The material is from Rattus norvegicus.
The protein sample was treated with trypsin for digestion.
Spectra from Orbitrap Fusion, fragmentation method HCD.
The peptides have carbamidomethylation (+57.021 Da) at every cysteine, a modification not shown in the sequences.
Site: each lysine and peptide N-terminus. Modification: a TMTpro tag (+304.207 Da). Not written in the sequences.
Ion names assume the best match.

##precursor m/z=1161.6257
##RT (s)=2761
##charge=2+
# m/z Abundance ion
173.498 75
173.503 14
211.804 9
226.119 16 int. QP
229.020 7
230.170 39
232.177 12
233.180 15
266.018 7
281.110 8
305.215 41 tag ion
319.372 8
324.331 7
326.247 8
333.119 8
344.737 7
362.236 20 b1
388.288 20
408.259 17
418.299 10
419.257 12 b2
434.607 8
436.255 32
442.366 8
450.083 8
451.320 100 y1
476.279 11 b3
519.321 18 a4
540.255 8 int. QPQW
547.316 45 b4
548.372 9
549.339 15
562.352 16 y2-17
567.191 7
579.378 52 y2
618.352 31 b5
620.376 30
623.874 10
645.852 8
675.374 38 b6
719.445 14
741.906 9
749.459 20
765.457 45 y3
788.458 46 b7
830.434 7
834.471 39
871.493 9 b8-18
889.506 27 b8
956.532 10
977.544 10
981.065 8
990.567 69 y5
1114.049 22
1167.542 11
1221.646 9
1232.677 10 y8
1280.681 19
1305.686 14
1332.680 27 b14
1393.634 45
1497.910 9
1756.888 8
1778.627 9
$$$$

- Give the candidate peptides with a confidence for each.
  GGGAAGLTSGGGGQPQWQK [near certain, 99%]